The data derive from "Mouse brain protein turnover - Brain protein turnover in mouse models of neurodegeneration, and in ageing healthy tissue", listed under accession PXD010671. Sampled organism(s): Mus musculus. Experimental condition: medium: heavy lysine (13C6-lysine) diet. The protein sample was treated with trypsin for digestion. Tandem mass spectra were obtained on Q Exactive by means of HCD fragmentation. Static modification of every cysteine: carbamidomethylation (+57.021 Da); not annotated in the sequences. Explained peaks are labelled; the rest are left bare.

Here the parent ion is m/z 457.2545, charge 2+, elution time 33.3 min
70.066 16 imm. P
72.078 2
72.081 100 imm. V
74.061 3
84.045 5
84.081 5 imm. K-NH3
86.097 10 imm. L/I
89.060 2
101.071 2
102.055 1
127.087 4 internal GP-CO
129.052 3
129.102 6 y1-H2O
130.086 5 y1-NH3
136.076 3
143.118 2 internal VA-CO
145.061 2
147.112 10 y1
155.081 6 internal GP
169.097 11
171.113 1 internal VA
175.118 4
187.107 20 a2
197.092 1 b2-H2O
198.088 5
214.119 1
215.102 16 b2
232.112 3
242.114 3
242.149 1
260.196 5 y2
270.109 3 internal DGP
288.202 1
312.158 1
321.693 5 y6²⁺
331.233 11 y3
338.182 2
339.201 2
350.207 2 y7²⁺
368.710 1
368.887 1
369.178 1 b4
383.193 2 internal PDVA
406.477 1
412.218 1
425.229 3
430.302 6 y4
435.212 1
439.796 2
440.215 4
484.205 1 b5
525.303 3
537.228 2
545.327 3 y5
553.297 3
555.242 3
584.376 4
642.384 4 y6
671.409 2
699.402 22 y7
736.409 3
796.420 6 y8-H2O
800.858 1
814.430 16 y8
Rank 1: VDGPDVALK
Estimated probability: 99%
Also possible: none
Elemental formula: C40H68N10O14 | Calculated monoisotopic mass: 912.4916 Da | Share of listed intensity explained: 76% | Protein: Protein transport protein Sec31A (Sec31a, Q3UPL0) | Protein positions: 510-518 | Observed mass: 912.494 Da | Stretches of unproven order: none